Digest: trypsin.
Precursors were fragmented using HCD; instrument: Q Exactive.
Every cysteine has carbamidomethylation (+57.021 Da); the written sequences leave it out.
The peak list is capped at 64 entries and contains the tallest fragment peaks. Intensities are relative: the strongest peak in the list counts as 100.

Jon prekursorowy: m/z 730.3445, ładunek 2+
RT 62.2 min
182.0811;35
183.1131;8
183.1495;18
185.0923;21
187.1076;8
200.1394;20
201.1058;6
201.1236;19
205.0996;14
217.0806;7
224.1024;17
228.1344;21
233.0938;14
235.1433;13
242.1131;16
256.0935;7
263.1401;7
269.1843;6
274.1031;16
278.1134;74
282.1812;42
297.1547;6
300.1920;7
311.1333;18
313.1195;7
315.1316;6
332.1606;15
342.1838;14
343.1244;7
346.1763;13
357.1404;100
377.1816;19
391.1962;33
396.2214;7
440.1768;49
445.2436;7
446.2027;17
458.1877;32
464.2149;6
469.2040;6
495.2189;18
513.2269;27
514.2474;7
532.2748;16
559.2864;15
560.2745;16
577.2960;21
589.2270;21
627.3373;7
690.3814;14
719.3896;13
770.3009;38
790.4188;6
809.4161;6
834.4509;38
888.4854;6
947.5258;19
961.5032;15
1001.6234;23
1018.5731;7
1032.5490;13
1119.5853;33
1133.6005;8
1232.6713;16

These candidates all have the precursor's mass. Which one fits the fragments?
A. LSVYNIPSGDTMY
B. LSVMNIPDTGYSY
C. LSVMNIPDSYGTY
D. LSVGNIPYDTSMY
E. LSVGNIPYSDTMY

A (LSVYNIPSGDTMY). The counts of b and y ions that match are 7 for A, 3 for B, 3 for C, 4 for D and 4 for E.

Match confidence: near certain
Peak assignments:
* 182.0811 = y1
* 183.1131 = b2-H2O
* 201.1236 = b2
* 282.1812 = b3-H2O
* 300.1920 = b3
* 313.1195 = y2
* 445.2436 = b4-H2O
* 559.2864 = b5-H2O
* 560.2745 = b5-NH3
* 577.2960 = b5
* 690.3814 = b6
* 770.3009 = y7